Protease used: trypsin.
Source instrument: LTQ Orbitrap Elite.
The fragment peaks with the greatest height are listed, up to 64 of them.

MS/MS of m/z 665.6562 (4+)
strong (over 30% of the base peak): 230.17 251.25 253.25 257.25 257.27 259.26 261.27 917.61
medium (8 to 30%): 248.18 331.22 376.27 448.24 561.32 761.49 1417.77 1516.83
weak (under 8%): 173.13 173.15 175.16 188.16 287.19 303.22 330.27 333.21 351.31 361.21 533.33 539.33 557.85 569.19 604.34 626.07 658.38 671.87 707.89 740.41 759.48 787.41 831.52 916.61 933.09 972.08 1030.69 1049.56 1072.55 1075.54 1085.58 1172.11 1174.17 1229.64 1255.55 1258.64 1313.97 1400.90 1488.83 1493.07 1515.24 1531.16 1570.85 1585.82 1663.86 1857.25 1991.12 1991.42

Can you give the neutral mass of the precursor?
From (m/z − 1.00728) × 4 we get 2658.596 Da.

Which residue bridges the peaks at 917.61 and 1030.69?
Peak-to-peak difference 113.08; matches leucine or isoleucine (L/I), residue mass 113.08.

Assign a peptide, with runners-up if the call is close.
[TMT6plex]-MSIPEK[TMT6plex]EGSVIIPSK[TMT6plex]K[TMT6plex] (secure, 99%)

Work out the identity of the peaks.
230.17 (tag ion); 333.21 (a1); 361.21 (b1); 376.27 (y1); 448.24 (b2); 533.33 (a3); 561.32 (b3); 787.41 (b5); 917.61 (y4); 1030.69 (y5); 1417.77 (b9); 1488.83 (a10); 1516.83 (b10)

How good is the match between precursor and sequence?
The deviation from the calculated m/z of 665.6614 is -7.8 ppm.

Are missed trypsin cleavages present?
n = 2; after K6 and K15.